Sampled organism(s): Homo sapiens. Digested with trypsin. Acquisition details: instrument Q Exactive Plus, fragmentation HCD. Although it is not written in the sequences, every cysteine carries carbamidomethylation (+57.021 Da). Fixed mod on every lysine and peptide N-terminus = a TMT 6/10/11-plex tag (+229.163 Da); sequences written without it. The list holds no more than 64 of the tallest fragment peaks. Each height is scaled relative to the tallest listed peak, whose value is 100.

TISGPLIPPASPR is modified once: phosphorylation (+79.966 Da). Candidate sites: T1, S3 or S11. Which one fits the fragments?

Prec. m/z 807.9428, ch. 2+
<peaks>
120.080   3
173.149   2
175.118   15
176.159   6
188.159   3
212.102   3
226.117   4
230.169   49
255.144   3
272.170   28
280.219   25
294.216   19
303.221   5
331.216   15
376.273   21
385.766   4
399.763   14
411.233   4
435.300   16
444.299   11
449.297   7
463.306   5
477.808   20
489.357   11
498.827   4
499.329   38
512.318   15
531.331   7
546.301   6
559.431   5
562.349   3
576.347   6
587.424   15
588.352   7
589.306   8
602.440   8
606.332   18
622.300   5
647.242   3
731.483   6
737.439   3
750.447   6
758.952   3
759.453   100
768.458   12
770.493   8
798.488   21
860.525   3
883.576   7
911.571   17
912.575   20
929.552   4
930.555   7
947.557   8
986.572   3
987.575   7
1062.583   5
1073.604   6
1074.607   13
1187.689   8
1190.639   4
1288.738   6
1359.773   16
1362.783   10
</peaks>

What is seen for b4 at 588.352, b6 at 798.488 and b7 at 911.571 fits S11 and does not fit S3. For b1 at 331.216, b6 at 798.488 and b7 at 911.571, S11 gives a match and placement on T1 gives none. The site of modification is S11; the peptide is TISGPLIPPAS[Phospho]PR.

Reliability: 99%
Peak identities: y1 175.118, y2 272.170, b1 331.216, b2 444.299, b3 531.331, b4 588.352, b6 798.488, b7 911.571, y2-NH3 255.144, y6-H3PO4 606.332, y9-H3PO4 929.552, y10-H3PO4 986.572, y11-H3PO4 1073.604, a1 303.221, a6 770.493, a7 883.576, precursor-H3PO4 2+ 758.952, tag ion 230.169